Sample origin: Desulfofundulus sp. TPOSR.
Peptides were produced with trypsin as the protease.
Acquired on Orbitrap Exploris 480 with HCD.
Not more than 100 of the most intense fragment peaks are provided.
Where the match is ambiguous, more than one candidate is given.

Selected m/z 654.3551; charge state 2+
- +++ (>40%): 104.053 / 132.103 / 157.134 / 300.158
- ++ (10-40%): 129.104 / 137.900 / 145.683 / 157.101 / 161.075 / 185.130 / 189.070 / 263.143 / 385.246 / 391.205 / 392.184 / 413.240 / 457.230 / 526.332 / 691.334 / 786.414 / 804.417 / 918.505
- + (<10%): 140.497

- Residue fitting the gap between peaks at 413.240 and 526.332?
  For a gap of 113.092, the match is leucine or isoleucine (L/I), with residue mass 113.084.

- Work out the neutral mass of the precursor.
  By the relation M = (m/z − 1.00728) × 2, M is 1306.696 Da.

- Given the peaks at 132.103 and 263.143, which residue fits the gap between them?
  The observed gap, 131.040, agrees with the residue mass of methionine (M), 131.040.

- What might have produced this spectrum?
  AIDLLDYIAGML (99%)

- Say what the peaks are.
  imm. M 104.05, y1 132.10, a2 157.13, internal GM-CO 161.08, b2 185.13, internal GM 189.07, y2 263.14, b3 300.16, a4 385.25, y4 391.21, internal LDY 392.18, b4 413.24, internal DLLD 457.23, b5 526.33, b7-H2O 786.41, b7 804.42

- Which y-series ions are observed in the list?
  y1, y2 and y4.

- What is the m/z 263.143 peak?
  You are looking at y2 at m/z 263.143, which corresponds to the last 2 residues (ML), charge 1+.

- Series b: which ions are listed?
  b2, b3, b4, b5 and b7.